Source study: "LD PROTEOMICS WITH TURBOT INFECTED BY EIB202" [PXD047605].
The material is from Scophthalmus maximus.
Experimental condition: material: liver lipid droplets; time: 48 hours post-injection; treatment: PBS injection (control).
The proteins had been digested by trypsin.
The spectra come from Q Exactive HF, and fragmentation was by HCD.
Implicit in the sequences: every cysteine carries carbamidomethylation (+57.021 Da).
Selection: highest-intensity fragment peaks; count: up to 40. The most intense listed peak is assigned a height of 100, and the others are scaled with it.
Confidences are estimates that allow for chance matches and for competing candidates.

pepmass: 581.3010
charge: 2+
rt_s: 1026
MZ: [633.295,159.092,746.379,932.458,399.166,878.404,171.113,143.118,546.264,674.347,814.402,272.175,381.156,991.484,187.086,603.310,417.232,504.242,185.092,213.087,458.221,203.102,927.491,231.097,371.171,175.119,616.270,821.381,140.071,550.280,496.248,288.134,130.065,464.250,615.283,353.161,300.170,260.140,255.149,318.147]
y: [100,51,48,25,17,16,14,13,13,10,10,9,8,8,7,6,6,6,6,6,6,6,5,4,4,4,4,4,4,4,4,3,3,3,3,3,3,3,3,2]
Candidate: AVLGM(ox)AVEAER (99%)
PTMs: oxidation on M5; Chemical formula: C48H84N14O17S; Calculated monoisotopic mass: 1160.5860 Da; Precursor error: +1.3 ppm; Share of listed intensity explained: 23%; Cleavages seen: 7 of 10; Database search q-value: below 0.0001; Observed mass: 1160.587 Da
Matched peaks: y(1) at 175.119, y(4) at 504.242, y(5) at 603.310, y(6) at 674.347, y(7) at 821.381, y(8) at 878.404, y(9) at 991.484, y(9)^2+ at 496.248, b(2) at 171.113, y(8)-64 at 814.402, y(9)-64 at 927.491, y(9)-64^2+ at 464.250, a(2) at 143.118